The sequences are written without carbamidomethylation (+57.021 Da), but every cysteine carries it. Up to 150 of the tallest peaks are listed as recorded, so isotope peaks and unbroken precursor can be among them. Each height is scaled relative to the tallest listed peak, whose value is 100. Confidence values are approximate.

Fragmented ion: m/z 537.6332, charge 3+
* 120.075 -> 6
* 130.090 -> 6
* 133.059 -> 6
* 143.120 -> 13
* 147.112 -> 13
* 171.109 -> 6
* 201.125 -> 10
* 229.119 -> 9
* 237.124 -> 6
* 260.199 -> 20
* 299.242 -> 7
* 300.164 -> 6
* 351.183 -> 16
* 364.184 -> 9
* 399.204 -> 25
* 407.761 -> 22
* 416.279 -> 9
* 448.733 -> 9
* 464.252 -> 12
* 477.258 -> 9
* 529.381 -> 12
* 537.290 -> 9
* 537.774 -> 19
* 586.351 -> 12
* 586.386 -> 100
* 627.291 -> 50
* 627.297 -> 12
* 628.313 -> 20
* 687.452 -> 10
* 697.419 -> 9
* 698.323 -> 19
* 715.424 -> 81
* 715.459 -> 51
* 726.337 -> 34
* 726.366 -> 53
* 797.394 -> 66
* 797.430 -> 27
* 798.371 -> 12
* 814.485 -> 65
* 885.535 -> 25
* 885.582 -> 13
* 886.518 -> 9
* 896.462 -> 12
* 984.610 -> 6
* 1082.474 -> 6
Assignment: VHNFEVAVEGLGVLK
Reliability: firm
Modified residues: none; Chemical formula: C74H119N19O21; Theoretical neutral mass: 1609.8828 Da; Share of listed intensity explained: 57%; Backbone bonds with an ion: 10 of 14
Interpreted peaks: y6+ (586.386); y7+ (715.424); b7+ (797.394); b6+ (726.366); b5+ (627.291); b7++ (399.204); y9+ (885.535); y8++ (407.761); y2+ (260.199); b3+ (351.183); y1+ (147.112); y5+ (529.381); b8+ (896.462); int EV-CO (201.125); int EV (229.119); y4+ (416.279); b8++ (448.733); y7-H2O+ (697.419); y10+ (984.610)

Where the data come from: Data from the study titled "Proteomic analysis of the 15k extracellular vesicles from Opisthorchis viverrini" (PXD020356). Taxon: Opisthorchis viverrini. The study characterises the proteome of the larger extracellular vesicles (microvesicles pelleting at 15,000 g) released by the liver fluke Opisthorchis viverrini. Vesicles were split into surface-exposed peptides, luminal cargo and membrane-associated proteins, and each fraction was analysed by LC-MS/MS. Sample details: material: extracellular vesicles pelleting at 15,000 g (microvesicles); extract: EV cargo (luminal) proteins. Protease used: trypsin. MS used: TripleTOF 6600.